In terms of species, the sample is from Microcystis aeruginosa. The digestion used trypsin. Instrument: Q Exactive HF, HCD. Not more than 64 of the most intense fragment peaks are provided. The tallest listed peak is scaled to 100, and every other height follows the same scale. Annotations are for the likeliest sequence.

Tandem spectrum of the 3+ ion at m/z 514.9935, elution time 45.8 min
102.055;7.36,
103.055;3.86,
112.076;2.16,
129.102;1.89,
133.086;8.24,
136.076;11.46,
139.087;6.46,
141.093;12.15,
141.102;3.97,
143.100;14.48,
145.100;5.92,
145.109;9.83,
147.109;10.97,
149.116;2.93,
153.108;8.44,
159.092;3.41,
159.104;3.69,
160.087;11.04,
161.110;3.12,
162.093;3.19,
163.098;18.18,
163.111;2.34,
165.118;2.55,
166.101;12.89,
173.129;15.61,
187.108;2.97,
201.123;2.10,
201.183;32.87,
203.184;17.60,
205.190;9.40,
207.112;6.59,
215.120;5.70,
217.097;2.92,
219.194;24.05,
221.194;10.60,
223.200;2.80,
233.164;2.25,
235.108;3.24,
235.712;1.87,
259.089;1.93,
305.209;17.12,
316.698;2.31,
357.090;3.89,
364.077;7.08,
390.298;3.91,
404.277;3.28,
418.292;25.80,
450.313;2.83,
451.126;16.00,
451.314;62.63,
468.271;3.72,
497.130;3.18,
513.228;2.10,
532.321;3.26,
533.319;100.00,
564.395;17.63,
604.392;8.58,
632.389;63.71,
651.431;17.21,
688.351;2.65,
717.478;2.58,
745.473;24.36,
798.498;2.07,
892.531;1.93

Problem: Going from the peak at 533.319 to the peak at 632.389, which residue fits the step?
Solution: Gap of 99.070 observed, consistent with residue mass 99.068 for valine (V).

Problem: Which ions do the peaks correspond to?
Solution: y1 451.314, y2 564.395, y3 651.431, y4 798.498, b1 418.292, b2 533.319, b3 632.389, b4 745.473, b5 892.531, a1 390.298, a3 604.392, a4 717.478, internal SL-CO 173.129, internal SL 201.123, internal FS-CO 207.112, internal FS-H2O 217.097, internal FS 235.108, intact tag 305.209

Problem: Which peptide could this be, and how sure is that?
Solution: [iTRAQ8plex]-IDVLFSLK[iTRAQ8plex] (confidence 99%)

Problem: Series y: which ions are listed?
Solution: y1, y2, y3 and y4.

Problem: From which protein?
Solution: DUF3352 domain-containing protein (MAE_15980, B0JV86), residues 519 to 526.

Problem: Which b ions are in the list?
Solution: b1, b2, b3, b4 and b5.